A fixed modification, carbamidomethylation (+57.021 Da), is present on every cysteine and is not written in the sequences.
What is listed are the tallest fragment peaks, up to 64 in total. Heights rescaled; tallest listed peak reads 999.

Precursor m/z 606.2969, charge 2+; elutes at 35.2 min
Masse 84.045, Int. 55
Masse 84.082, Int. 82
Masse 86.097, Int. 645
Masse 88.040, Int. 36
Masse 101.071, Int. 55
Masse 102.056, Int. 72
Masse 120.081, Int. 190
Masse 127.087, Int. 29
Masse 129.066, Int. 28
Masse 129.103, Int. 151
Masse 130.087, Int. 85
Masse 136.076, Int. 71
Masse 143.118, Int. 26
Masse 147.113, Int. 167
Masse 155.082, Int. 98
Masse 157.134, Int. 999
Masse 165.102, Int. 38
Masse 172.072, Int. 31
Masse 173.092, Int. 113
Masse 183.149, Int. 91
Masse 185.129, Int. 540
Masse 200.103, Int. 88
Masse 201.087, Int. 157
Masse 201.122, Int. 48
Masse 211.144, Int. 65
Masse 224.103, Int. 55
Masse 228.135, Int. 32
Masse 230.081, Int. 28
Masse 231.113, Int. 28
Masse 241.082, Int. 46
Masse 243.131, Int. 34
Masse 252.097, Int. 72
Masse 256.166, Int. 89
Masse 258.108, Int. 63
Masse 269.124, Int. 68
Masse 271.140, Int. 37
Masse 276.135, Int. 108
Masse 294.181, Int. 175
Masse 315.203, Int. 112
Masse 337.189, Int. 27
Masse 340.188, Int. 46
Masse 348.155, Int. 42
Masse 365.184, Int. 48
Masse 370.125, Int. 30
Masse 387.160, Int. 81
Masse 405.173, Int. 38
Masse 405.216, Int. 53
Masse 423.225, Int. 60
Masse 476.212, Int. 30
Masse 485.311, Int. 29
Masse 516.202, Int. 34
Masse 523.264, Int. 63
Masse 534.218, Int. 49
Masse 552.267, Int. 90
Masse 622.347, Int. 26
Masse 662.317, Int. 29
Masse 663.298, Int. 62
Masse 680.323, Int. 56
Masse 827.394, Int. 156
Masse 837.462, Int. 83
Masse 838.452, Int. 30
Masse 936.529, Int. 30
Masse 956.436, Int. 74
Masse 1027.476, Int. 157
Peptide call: ALAEFQEEFK
Chance of being right: 0.99
Calculated monoisotopic mass: 1210.5870 Da | Precursor error: -6.4 ppm | Intensity explained: 73% | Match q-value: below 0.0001 | Protein match: Tetraspanin (TSPAN8, A0ABI7WRJ1) | Order not shown by the fragments: A1-L2
Assignments: E-H2O immonium (84.045) | K-NH3 immonium (84.082) | L/I immonium (86.097) | Q immonium (101.071) | E immonium (102.056) | F immonium (120.081) | y1-H2O (129.103) | y1-NH3 (130.087) | y1 (147.113) | a2 (157.134) | int. AE-CO (173.092) | b2 (185.129) | int. AE (201.087) | b3 (256.166) | int. QE (258.108) | int. FQ (276.135) | y2 (294.181) | int. AEF (348.155) | y3-H2O (405.216) | y3 (423.225) | int. AEFQ (476.212) | int. EFQE (534.218) | y4 (552.267) | y5-H2O (662.317) | y5-NH3 (663.298) | y5 (680.323) | y6 (827.394) | y7 (956.436) | y8 (1027.476)

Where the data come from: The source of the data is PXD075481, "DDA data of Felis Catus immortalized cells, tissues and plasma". The sample was prepared from Felis catus. Recorded for this sample: material: brain tissue; health: healthy. Protease used: trypsin. The peptide ions were fragmented by HCD; the mass spectrometer was Q Exactive HF.